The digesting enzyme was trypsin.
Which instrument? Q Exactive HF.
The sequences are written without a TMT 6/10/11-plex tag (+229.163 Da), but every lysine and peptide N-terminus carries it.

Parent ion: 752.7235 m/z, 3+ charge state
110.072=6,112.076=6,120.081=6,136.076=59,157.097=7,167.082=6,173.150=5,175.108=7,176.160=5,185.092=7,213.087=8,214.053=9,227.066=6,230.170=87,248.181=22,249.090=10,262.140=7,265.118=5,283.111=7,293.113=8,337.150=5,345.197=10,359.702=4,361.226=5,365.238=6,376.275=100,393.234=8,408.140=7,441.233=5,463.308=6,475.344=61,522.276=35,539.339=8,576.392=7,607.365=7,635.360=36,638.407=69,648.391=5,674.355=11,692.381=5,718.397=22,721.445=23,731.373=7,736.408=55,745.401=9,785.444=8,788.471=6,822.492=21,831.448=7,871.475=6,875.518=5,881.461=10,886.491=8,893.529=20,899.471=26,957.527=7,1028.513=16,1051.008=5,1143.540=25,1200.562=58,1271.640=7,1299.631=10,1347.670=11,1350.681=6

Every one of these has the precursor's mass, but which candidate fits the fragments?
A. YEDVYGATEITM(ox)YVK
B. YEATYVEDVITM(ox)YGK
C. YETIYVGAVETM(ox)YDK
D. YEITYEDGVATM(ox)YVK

D, peptide YEITYEDGVATM(ox)YVK. Count the b and y ions that match: 7 for A, 6 for B, 5 for C and 15 for D.

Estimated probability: 99%
Annotated peaks: 376.275: y1 | 230.170: intact tag | 638.407: y3 | 475.344: y2 | 136.076: Y immonium | 1200.562: b8 | 736.408: b4 | 635.360: b3 | 522.276: b2 | 899.471: b5 | 1143.540: b7 | 721.445: y4-CH4SO | 718.397: b4-H2O | 822.492: y5-CH4SO | 893.529: y6-CH4SO | 1028.513: b6 | 249.090: int. TM(ox) | 881.461: b5-H2O | 1299.631: b9 | 393.234: b1 | 785.444: y4 | 293.113: int. YE | 886.491: y5 | 408.140: int. YED | 157.097: int. GV | 607.365: a3 | 957.527: y6 | 1271.640: a9 | 871.475: a5 | 365.238: a1 | 265.118: int. TY